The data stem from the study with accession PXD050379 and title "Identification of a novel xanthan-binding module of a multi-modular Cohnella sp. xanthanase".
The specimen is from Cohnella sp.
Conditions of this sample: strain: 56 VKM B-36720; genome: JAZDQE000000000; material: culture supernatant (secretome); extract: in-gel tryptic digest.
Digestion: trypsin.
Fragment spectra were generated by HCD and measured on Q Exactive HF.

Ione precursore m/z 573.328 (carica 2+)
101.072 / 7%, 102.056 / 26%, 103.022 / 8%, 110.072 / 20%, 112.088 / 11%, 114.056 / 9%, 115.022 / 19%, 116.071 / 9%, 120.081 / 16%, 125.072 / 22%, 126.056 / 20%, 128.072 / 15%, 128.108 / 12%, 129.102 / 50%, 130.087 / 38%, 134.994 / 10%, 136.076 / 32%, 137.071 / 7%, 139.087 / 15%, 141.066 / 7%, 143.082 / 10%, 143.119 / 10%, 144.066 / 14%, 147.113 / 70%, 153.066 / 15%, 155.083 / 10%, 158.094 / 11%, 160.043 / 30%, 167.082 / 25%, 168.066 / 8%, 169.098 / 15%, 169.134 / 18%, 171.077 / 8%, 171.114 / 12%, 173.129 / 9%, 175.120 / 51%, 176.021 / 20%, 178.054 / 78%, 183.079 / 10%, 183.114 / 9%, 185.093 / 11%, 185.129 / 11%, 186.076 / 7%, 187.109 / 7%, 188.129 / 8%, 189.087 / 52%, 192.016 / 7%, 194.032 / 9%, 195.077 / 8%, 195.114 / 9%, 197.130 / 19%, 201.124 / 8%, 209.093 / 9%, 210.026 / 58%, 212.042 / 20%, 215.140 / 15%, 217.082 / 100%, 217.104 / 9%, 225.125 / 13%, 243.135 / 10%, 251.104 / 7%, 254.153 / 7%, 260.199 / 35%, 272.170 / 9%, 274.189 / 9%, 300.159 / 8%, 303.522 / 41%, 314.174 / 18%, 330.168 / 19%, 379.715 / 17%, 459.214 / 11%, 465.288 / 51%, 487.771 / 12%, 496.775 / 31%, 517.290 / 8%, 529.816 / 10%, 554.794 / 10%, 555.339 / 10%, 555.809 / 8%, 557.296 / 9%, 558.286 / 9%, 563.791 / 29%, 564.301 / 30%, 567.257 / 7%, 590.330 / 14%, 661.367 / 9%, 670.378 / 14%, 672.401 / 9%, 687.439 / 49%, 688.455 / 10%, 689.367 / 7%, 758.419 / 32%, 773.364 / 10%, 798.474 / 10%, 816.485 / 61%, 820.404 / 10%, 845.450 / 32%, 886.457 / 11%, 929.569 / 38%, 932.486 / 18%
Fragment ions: 102.056 [imm. E]; 129.102 [y1-H2O]; 130.087 [y1-NH3]; 147.113 [y1]; 189.087 [a2]; 217.082 [b2]; 260.199 [y2]; 300.159 [int IEG]; 330.168 [b3]; 459.214 [b4]; 465.288 [y8²⁺]; 529.816 [y9²⁺]; 687.439 [y6]; 773.364 [b7]; 798.474 [y7-H2O]; 816.485 [y7]; 886.457 [b8]; 929.569 [y8]
Possible peptides: {"SEIEGKEILK": "confident, 99%"}
PTMs: none; Elemental formula: C50H88N12O18; Theoretical neutral mass: 1144.6340 Da; Backbone bonds with an ion: 7 of 9; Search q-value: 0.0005; From protein: Fe-S cluster assembly ATPase SufC (sufC, A0ABT6TFQ2)